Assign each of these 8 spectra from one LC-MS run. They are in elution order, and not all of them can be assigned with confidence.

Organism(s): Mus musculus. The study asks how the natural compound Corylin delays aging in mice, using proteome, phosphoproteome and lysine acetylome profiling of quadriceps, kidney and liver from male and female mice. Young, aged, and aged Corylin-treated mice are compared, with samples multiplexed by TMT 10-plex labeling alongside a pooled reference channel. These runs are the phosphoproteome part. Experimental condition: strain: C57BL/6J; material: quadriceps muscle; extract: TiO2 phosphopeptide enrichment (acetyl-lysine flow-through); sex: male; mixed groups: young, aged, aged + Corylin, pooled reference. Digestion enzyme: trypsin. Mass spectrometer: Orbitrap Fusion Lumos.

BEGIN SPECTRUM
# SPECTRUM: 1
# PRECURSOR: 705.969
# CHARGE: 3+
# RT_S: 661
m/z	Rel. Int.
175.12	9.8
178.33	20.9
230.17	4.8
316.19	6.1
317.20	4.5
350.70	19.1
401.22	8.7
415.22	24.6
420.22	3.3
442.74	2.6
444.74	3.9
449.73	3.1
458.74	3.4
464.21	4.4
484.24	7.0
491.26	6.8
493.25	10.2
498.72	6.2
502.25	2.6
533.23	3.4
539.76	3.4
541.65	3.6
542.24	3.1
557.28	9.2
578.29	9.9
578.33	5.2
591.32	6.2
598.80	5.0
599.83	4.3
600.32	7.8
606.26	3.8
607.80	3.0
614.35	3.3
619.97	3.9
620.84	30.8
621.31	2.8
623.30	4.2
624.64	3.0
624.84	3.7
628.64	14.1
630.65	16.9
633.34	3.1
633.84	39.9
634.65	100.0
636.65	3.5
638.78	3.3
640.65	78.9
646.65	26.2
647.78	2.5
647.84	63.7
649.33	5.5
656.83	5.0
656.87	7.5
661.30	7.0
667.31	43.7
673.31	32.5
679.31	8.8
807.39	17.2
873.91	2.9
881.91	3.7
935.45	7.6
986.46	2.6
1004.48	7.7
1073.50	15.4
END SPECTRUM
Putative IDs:
- (+229.16)-SRTGS(+79.97)ESS(+79.97)QTGASATSGR [70%]
- (+229.16)-SRTGS(+79.97)ES(+79.97)SQTGASATSGR [30%]
Identified fragments, taking the likeliest candidate: [(175.12, "y1"), (230.17, "intact tag"), (316.19, "b4++"), (317.20, "b1"), (350.70, "b5-H3PO4++"), (415.22, "b6-H3PO4++"), (420.22, "y4"), (458.74, "b7-H3PO4++"), (464.21, "b6++"), (491.26, "y5"), (498.72, "b7-H2O++"), (542.24, "b8-H3PO4++"), (578.29, "y6"), (606.26, "b9-H3PO4++"), (614.35, "b4-NH3"), (649.33, "y7"), (673.31, "parent-H3PO4+++"), (807.39, "y9"), (935.45, "y10"), (1004.48, "y11-H3PO4")]

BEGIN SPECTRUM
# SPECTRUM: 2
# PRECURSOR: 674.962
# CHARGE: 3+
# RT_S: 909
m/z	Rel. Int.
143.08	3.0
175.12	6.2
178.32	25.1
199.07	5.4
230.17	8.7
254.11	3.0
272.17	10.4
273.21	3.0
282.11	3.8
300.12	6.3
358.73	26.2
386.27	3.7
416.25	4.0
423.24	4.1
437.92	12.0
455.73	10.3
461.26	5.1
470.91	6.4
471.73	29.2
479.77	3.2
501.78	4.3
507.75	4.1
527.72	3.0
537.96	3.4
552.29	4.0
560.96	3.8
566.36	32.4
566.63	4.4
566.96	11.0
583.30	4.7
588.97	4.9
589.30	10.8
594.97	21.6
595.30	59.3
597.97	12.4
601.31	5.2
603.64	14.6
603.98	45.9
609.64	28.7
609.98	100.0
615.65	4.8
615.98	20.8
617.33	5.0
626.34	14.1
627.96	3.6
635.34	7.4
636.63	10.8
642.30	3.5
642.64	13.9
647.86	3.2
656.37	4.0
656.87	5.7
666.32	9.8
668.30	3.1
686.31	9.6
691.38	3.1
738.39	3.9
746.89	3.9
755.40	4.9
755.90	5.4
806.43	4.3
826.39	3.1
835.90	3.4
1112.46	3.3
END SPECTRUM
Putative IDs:
- (+42.01)-S(+79.97)STESPGRTS(+79.97)DK(+229.16)SPR [20%]
- (+42.01)-SSTES(+79.97)PGRTS(+79.97)DK(+229.16)SPR [15%]
- (+42.01)-SS(+79.97)TESPGRTS(+79.97)DK(+229.16)SPR [10%]
- (+42.01)-S(+79.97)STESPGRT(+79.97)SDK(+229.16)SPR [10%]
Identified fragments, taking the likeliest candidate: [(175.12, "y1"), (199.07, "b2-H3PO4"), (230.17, "intact tag"), (272.17, "y2"), (300.12, "b3-H3PO4"), (358.73, "y4++"), (416.25, "y5++"), (642.30, "parent-H3PO4+++"), (656.37, "y10-H3PO4++"), (656.87, "y10-H3PO4++ isotope")]

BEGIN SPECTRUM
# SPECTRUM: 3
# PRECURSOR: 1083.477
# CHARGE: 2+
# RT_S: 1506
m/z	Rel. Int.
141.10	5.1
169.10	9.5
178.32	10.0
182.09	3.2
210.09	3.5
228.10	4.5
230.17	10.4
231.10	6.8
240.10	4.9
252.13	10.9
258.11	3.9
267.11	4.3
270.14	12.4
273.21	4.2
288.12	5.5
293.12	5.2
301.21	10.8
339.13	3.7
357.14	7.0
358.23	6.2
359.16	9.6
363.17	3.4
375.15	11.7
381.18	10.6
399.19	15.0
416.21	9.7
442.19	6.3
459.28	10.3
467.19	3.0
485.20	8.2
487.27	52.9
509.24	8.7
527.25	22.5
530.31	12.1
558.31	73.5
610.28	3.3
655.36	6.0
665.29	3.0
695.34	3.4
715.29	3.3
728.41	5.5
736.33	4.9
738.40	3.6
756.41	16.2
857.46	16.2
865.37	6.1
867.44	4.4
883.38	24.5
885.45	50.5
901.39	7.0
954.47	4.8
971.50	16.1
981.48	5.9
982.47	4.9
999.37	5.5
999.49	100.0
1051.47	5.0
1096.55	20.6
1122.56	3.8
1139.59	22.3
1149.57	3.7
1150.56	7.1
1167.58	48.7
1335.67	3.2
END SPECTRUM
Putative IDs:
- (+229.16)-AGEAPTENPAPATEQSS(+79.97)AE [65%]
- (+229.16)-AGEAPTENPAPATEQS(+79.97)SAE [25%]
- (+229.16)-AGEAPTENPAPAT(+79.97)EQSSAE [5%]
Identified fragments, taking the likeliest candidate: [(141.10, "AP-CO internal"), (169.10, "AP internal"), (230.17, "intact tag"), (231.10, "TE internal"), (240.10, "EQ-H2O internal"), (252.13, "APT-H2O internal"), (258.11, "EQ internal"), (270.14, "APT internal"), (273.21, "a1"), (288.12, "y3-H3PO4"), (301.21, "b1"), (358.23, "b2"), (359.16, "TEQ internal"), (375.15, "y4-H3PO4"), (399.19, "EAPT internal"), (442.19, "PTEN internal"), (459.28, "a3"), (487.27, "b3"), (527.25, "PATEQ internal"), (530.31, "a4"), (558.31, "b4"), (610.28, "PTENPA internal"), (655.36, "b5"), (728.41, "a6"), (738.40, "b6-H2O"), (756.41, "b6"), (857.46, "a7"), (867.44, "b7-H2O"), (885.45, "b7"), (901.39, "y9-H3PO4"), (971.50, "a8"), (981.48, "b8-H2O"), (982.47, "b8-NH3"), (999.37, "y9"), (999.49, "b8"), (1096.55, "b9"), (1139.59, "a10"), (1149.57, "b10-H2O"), (1150.56, "b10-NH3"), (1167.58, "b10"), (1335.67, "b12")]

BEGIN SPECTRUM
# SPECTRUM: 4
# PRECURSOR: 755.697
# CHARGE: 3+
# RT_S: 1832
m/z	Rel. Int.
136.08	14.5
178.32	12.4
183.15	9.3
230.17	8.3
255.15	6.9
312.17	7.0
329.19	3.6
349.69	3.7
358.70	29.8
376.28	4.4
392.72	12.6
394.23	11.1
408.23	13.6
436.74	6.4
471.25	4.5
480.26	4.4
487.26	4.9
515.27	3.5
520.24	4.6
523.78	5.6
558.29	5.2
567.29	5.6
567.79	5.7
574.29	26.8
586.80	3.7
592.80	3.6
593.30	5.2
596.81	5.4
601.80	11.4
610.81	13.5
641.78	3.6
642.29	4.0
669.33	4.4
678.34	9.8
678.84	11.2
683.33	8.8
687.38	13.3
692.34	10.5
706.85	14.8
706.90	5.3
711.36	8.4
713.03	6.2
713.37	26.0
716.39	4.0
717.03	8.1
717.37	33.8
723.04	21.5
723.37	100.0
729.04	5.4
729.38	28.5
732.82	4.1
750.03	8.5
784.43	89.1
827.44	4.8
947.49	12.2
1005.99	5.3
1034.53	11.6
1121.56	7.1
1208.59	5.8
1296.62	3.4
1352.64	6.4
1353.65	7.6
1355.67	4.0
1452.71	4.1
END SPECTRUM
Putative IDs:
- (+229.16)-SRSSS(+79.97)VGSSSSYPISSAGPR [40%]
- (+229.16)-S(+79.97)RSSSVGSSSSYPISSAGPR [35%]
- (+229.16)-SRSS(+79.97)SVGSSSSYPISSAGPR [15%]
- (+229.16)-SRS(+79.97)SSVGSSSSYPISSAGPR [10%]
Identified fragments, taking the likeliest candidate: [(136.08, "imm. Y"), (230.17, "intact tag"), (255.15, "y2-NH3"), (312.17, "y3-NH3"), (329.19, "y3"), (358.70, "b5-H3PO4++"), (392.72, "y8++"), (408.23, "b6-H3PO4++"), (436.74, "b7-H3PO4++"), (480.26, "b8-H3PO4++"), (487.26, "y5"), (520.24, "b8-H2O++"), (523.78, "b9-H3PO4++"), (567.29, "b10-H3PO4++"), (567.79, "b10-H3PO4++ isotope"), (574.29, "y6"), (610.81, "b11-H3PO4++"), (687.38, "y7"), (692.34, "b12-H3PO4++"), (716.39, "b5-H3PO4"), (723.04, "parent-H3PO4+++"), (750.03, "parent-NH3+++"), (784.43, "y8"), (947.49, "y9"), (1034.53, "y10"), (1121.56, "y11"), (1208.59, "y12"), (1352.64, "y14"), (1353.65, "y14 isotope")]

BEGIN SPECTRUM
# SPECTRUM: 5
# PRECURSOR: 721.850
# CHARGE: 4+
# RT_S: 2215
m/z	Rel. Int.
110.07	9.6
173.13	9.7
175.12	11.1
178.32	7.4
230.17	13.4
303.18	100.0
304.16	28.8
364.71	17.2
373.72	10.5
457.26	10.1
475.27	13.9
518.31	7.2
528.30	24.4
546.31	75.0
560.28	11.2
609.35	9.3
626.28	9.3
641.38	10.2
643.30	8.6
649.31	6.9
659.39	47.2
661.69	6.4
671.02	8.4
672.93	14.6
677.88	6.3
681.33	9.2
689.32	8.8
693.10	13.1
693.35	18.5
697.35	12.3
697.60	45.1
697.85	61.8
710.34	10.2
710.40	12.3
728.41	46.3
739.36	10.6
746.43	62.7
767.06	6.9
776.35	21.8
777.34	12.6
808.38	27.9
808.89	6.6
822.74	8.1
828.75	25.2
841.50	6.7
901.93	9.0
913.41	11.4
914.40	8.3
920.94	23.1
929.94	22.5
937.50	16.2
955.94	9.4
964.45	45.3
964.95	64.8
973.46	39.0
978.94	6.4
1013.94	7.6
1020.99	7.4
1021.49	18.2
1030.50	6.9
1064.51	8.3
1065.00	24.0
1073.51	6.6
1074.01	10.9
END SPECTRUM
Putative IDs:
- (+229.16)-SASALSISGGEEK(+229.16)S(+79.97)EHSEAADQR [70%]
- (+229.16)-SASALSIS(+79.97)GGEEK(+229.16)SEHSEAADQR [25%]
Identified fragments, taking the likeliest candidate: [(110.07, "imm. H"), (175.12, "y1"), (230.17, "intact tag"), (303.18, "y2"), (457.26, "b3-H2O"), (475.27, "b3"), (518.31, "a4"), (528.30, "b4-H2O"), (546.31, "b4"), (560.28, "y5"), (641.38, "b5-H2O"), (659.39, "b5"), (689.32, "y6"), (697.35, "parent-H3PO4++++"), (728.41, "b6-H2O"), (746.43, "b6"), (776.35, "y7"), (841.50, "b7-H2O"), (913.41, "y8"), (920.94, "y15-H3PO4++"), (937.50, "b15-H3PO4++"), (964.45, "y16-H3PO4++"), (964.95, "y16-H3PO4++ isotope"), (1020.99, "y17-H3PO4++"), (1064.51, "y18-H3PO4++")]

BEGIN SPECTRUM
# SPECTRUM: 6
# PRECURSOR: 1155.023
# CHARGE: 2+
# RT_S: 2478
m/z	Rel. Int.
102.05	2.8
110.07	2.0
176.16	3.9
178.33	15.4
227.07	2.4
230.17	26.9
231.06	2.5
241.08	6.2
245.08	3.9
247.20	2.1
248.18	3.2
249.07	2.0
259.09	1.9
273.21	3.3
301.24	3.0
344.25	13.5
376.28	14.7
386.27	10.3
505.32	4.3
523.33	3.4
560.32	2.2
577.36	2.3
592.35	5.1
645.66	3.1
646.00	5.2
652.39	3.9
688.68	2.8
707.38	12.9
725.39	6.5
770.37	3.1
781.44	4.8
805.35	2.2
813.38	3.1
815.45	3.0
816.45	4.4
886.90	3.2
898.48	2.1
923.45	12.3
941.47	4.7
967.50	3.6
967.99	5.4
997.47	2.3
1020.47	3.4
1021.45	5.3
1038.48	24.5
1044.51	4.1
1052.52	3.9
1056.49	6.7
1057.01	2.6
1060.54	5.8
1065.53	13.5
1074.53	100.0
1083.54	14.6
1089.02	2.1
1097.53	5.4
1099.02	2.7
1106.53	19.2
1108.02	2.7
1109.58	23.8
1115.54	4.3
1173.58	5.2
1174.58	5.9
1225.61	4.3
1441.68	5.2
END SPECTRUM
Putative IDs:
- (+229.16)-RHS(+79.97)DTDDGPGM(+15.99)YFEK(+229.16) [80%]
- (+229.16)-RHSDT(+79.97)DDGPGM(+15.99)YFEK(+229.16) [20%]
Identified fragments, taking the likeliest candidate: [(102.05, "imm. E"), (110.07, "imm. H"), (230.17, "intact tag"), (376.28, "y1"), (386.27, "b1"), (505.32, "y2"), (523.33, "b2"), (592.35, "b3-H3PO4"), (652.39, "y3"), (707.38, "b4-H3PO4"), (805.35, "b4"), (815.45, "y4"), (898.48, "y5-CH4SO"), (923.45, "b6-H3PO4"), (1038.48, "b7-H3PO4"), (1109.58, "y8-CH4SO"), (1173.58, "y8"), (1174.58, "y8 isotope")]

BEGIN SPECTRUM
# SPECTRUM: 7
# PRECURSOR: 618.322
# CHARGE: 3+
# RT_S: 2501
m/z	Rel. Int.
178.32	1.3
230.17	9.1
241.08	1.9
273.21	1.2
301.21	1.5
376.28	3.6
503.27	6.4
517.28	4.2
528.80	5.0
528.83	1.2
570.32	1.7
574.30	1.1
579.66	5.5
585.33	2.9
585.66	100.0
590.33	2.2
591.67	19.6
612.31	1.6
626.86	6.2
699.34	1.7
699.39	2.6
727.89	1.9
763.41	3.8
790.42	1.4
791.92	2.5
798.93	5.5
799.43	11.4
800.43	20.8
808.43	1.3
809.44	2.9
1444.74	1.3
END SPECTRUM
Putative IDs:
- (+229.16)-ASDIT(+79.97)K(+229.16)SSC(+45.99)K(+229.16) [99%]
Stretches of unproven order: S2-D3, I4-T5, S7-C9
Identified fragments: [(230.17, "intact tag"), (273.21, "a1"), (301.21, "b1"), (376.28, "y1"), (503.27, "b3"), (528.80, "y5++"), (528.83, "b6-H3PO4++"), (570.32, "y6-H3PO4++"), (585.66, "parent-H3PO4+++"), (626.86, "y7-H3PO4++"), (699.34, "y4"), (699.39, "b5-H3PO4"), (727.89, "y9-H3PO4++")]

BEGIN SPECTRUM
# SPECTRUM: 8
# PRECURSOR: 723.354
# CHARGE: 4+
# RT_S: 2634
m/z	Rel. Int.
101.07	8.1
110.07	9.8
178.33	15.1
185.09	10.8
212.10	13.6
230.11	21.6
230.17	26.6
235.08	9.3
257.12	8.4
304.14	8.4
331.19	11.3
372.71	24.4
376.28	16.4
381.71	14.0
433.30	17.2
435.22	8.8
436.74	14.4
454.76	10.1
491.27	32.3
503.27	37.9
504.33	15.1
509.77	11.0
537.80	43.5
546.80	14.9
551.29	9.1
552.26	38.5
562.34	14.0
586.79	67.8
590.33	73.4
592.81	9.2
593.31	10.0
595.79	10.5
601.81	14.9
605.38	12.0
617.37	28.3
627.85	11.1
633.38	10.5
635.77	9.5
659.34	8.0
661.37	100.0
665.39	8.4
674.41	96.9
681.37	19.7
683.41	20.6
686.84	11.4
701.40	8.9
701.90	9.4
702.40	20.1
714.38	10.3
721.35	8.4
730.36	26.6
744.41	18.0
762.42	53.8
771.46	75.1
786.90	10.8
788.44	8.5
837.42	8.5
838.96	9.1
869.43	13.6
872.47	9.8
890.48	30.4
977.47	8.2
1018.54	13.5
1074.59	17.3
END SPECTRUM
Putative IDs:
- (+229.16)-SSSVATQQTTLSSIPS(+79.97)HPS(+79.97)TAGK(+229.16) [75%]
- (+229.16)-SSSVATQQTTLSS(+79.97)IPSHPS(+79.97)TAGK(+229.16) [20%]
Identified fragments, taking the likeliest candidate: [(101.07, "imm. Q"), (110.07, "imm. H"), (212.10, "TQ-H2O internal"), (230.11, "TQ internal"), (230.17, "intact tag"), (257.12, "QQ internal"), (376.28, "y1"), (433.30, "y2"), (435.22, "y6++"), (454.76, "y7-H3PO4++"), (491.27, "b3"), (504.33, "y3"), (562.34, "a4"), (586.79, "y9-H3PO4++"), (590.33, "b4"), (605.38, "y4"), (633.38, "a5"), (635.77, "y9++"), (661.37, "b5"), (674.41, "y5-H3PO4"), (686.84, "y11-H3PO4++"), (730.36, "y12-H3PO4++"), (744.41, "b6-H2O"), (762.42, "b6"), (771.46, "y6-H3PO4"), (786.90, "y13-H3PO4++"), (837.42, "y14-H3PO4++"), (869.43, "y6"), (872.47, "b7-H2O"), (890.48, "b7"), (1018.54, "b8")]